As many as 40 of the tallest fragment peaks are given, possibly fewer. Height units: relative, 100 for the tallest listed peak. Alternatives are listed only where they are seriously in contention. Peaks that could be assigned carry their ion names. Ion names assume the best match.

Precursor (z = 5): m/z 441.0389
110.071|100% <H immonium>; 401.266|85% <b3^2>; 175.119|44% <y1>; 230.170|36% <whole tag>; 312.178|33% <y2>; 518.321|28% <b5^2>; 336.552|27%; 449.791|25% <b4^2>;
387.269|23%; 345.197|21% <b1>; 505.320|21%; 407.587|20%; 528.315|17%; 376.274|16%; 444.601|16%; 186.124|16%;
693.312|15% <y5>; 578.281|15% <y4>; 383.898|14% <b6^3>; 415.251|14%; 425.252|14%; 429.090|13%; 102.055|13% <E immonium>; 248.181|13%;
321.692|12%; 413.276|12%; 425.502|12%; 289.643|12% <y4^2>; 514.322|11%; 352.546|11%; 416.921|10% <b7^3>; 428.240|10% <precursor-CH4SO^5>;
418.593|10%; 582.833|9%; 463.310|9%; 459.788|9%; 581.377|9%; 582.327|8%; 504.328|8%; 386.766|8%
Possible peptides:
1. (+229.16)-DVK(+229.16)PHNVM(+15.99)IDHEHR, probability 99%
Modifications: a TMT 6/10/11-plex tag on the N-terminus, a TMT 6/10/11-plex tag on K3 and oxidation on M8; Formula: C89[13C]8H155N27[15N]2O27S; Error: +0.2 ppm; Bond coverage: 10 of 13; Stretches of unproven order: V2-K3, M8-I9, H11-E12

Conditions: Taxon: Rattus norvegicus. The sample: strain: INS-1E; material: cell lysate; medium: Krebs-Ringer bicarbonate HEPES buffer; extract: TiO2 phosphopeptide-enriched; multiplexed conditions: high glucose 16.7 mM and low glucose 2.5 mM at 5, 30 and 60 min. Proteolysis was carried out with trypsin. Spectra were acquired on LTQ Orbitrap Elite.